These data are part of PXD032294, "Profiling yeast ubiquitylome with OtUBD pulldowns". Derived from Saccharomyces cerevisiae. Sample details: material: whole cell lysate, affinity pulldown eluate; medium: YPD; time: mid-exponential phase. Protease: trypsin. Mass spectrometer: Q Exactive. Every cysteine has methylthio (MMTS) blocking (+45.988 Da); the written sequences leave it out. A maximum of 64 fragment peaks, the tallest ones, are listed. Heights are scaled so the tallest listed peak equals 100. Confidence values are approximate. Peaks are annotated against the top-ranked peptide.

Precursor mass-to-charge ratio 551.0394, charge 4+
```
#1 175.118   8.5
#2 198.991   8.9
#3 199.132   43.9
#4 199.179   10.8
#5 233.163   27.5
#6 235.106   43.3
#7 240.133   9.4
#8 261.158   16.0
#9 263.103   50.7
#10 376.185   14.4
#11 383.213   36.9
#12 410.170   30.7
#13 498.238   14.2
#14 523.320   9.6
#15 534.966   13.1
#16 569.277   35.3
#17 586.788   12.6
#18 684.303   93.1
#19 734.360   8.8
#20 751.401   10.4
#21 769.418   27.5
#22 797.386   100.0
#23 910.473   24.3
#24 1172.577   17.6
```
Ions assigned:
175.118 y1
233.163 int. LF-CO
235.106 int. FD-CO
240.133 b2-H2O
261.158 int. LF
263.103 int. FD
376.185 int. LFD
383.213 y3
410.170 int. FDF
498.238 y4
523.320 b5-H2O
569.277 y5
586.788 y10^2
684.303 y6
751.401 b7-H2O
769.418 b7
797.386 y7
910.473 y8
1172.577 y10
Likeliest peptide: EKGLINNLFDFLLDADHAR (prob. 99%)
Modified residues: none | Error: +0.4 ppm | Bond coverage: 9 of 18 | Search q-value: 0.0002 | Species: Saccharomyces cerevisiae | Observed mass: 2200.128 Da | Order not fixed by the main ion series: E1-N7, L8-F9, D10-F11, H17-A18